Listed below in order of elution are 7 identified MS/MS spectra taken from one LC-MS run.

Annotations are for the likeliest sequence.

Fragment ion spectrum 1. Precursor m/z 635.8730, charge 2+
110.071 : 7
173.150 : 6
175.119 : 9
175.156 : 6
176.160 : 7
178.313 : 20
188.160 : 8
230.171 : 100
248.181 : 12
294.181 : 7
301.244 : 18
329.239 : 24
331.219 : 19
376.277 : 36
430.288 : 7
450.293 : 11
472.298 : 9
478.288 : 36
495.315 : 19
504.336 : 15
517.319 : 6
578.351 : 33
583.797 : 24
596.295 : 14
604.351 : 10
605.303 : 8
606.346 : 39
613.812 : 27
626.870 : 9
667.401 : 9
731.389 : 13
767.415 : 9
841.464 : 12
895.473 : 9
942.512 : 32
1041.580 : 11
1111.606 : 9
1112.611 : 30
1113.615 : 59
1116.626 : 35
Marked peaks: 230.171 whole tag, 301.244 a_1, 329.239 b_1, 376.277 y_1, 430.288 b_2, 504.336 y_2, 517.319 b_3, 604.351 b_4, 626.870 precursor-18^2+, 667.401 y_3, 767.415 b_5, 841.464 y_5, 895.473 b_6, 942.512 y_6
Call: [+229.1629]-VTSSYQK[+229.1629] (firm)
Theoretical neutral mass: 1269.7334 Da; Cleavages seen: 6 of 6; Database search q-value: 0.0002; Observed mass: 1269.731 Da

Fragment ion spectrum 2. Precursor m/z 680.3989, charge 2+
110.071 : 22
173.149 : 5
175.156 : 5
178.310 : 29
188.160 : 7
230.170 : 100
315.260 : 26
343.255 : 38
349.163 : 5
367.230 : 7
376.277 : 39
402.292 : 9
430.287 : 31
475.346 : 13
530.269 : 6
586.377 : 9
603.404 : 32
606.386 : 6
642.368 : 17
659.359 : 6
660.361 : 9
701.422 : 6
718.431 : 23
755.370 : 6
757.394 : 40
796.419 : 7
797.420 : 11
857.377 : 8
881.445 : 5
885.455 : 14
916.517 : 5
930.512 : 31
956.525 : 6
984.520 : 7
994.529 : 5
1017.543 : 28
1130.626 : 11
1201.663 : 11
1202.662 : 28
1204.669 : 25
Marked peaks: 230.170 whole tag, 315.260 a_1, 343.255 b_1, 376.277 y_1, 402.292 a_2, 430.287 b_2, 475.346 y_2, 586.377 y_3-17, 603.404 y_3, 642.368 b_4, 718.431 y_4, 757.394 b_5, 885.455 b_6, 930.512 y_6, 956.525 a_7, 984.520 b_7, 1017.543 y_7
Call: [+229.1629]-LSPDDQVK[+229.1629] (firm)
Theoretical neutral mass: 1358.7811 Da; Cleavages seen: 6 of 7; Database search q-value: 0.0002; Observed mass: 1358.783 Da

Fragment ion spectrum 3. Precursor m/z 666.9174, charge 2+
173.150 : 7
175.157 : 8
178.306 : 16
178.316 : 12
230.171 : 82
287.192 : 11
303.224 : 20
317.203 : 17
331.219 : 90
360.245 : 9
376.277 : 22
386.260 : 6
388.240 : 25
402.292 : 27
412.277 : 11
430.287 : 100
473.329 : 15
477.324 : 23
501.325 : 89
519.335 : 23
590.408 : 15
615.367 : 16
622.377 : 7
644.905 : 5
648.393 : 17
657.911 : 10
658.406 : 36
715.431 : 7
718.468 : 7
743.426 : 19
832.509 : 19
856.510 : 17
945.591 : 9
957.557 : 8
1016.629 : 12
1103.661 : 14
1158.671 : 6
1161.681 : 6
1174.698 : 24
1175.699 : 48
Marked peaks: 230.171 whole tag, 317.203 b_1, 360.245 a_2, 376.277 y_1, 388.240 b_2, 473.329 a_3, 477.324 y_2, 501.325 b_3, 590.408 y_3, 615.367 b_4, 657.911 precursor-18^2+, 658.406 precursor-17^2+, 715.431 a_5, 718.468 y_4, 743.426 b_5, 832.509 y_5, 856.510 b_6, 945.591 y_6, 957.557 b_7, 1016.629 y_7
Call: [+229.1629]-SALNQLTK[+229.1629] (firm)
Theoretical neutral mass: 1331.8178 Da; Cleavages seen: 7 of 7; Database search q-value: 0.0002; Observed mass: 1331.820 Da

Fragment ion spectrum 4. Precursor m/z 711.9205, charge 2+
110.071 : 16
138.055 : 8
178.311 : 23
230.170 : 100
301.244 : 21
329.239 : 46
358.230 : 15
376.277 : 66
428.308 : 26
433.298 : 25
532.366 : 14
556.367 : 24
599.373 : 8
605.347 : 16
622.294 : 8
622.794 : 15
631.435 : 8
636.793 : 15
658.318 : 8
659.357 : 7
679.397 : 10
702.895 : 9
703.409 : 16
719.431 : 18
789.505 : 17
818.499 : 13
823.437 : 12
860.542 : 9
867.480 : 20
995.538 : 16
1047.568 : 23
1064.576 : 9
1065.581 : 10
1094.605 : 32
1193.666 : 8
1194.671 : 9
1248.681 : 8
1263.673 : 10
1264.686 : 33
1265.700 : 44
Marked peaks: 230.170 whole tag, 301.244 a_1, 329.239 b_1, 376.277 y_1, 428.308 b_2, 556.367 b_3, 605.347 y_3, 703.409 precursor-17^2+, 719.431 b_4, 818.499 b_5, 867.480 y_5, 995.538 y_6, 1047.568 b_7, 1094.605 y_7
Call: [+229.1629]-VVQYVNDK[+229.1629] (firm)
Theoretical neutral mass: 1421.8284 Da; Cleavages seen: 6 of 7; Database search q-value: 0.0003; Observed mass: 1421.826 Da

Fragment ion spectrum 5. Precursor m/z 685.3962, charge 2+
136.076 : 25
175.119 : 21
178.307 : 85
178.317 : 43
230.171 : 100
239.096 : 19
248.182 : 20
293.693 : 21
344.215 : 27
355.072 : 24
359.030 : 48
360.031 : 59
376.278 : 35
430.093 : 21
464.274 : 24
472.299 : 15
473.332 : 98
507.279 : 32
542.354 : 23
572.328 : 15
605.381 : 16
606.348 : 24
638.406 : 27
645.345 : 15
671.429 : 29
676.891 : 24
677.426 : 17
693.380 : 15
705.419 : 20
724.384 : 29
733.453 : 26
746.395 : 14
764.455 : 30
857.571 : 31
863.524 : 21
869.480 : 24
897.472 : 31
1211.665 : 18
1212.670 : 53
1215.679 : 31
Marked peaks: 136.076 imm Y, 230.171 whole tag, 344.215 b_1, 376.278 y_1, 473.332 y_2, 507.279 b_2, 606.348 b_3, 676.891 precursor-17^2+, 677.426 y_4, 693.380 b_4, 764.455 y_5, 863.524 y_6, 869.480 a_6, 897.472 b_6
Call: [+229.1629]-NYVSGFPK[+229.1629] (firm)
Theoretical neutral mass: 1368.7807 Da; Cleavages seen: 6 of 7; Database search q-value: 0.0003; Observed mass: 1368.778 Da

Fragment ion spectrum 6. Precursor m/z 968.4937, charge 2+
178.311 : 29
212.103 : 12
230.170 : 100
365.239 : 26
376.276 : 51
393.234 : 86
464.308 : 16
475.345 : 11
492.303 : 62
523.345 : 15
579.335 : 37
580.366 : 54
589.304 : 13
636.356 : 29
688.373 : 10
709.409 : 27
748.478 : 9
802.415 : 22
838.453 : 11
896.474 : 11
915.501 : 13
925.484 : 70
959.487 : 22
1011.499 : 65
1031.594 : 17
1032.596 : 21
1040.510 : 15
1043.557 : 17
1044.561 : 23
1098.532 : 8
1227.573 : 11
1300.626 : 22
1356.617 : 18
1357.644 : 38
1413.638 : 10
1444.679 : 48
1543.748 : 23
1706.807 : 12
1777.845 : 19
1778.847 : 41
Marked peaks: 230.170 whole tag, 365.239 a_1, 376.276 y_1, 393.234 b_1, 464.308 a_2, 492.303 b_2, 523.345 y_2, 579.335 b_3, 580.366 y_3, 636.356 b_4, 709.409 y_4, 838.453 y_5, 896.474 b_6, 925.484 y_6, 959.487 precursor-18^2+, 1011.499 b_7, 1040.510 y_7, 1098.532 b_8, 1227.573 b_9, 1300.626 y_9, 1356.617 b_10, 1357.644 y_10, 1413.638 b_11, 1444.679 y_11, 1543.748 y_12
Call: [+229.1629]-YVSGPYDSEEGFK[+229.1629] (firm)
Theoretical neutral mass: 1934.9668 Da; Cleavages seen: 11 of 12; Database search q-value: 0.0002; Observed mass: 1934.973 Da
Probably mixed in: [+229.1629]-EETVNLQPNPSVDDTPGESSVVK[+229.1629], 3+, precursor 967.17. Ions: 475.345 y_2, 589.304 b_3, 688.373 b_4, 748.478 y_5, 802.415 b_5, 915.501 b_6, 1031.594 y_8, 1043.557 b_7

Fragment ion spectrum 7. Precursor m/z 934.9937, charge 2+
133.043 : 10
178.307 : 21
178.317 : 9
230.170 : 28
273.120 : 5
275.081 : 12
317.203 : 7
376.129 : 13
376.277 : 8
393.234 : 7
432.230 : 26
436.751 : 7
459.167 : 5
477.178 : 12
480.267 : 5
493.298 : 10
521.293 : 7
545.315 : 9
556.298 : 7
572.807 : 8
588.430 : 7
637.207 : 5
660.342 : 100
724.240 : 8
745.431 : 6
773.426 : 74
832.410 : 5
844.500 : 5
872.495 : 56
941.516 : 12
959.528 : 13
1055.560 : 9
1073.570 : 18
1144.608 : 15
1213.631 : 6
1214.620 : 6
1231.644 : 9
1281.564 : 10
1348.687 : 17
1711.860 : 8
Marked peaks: 230.170 whole tag, 376.277 y_1, 393.234 b_1, 556.298 b_2, 588.430 y_3, 832.410 b_4, 1281.564 b_8
Call: [+229.1629]-YYFEGNYDLVK[+229.1629] (good)
Theoretical neutral mass: 1867.9762 Da; Cleavages seen: 5 of 10; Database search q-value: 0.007; Observed mass: 1867.973 Da

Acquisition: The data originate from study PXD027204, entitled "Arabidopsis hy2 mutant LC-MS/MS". Source organism: Arabidopsis thaliana. Experimental condition: strain: Col-4; material: seedlings; genotype: wild type; medium: half-strength Murashige and Skoog, 1% sucrose, agar; fraction: 5. Enzyme: trypsin. Data were collected with HCD fragmentation on Orbitrap Fusion Lumos.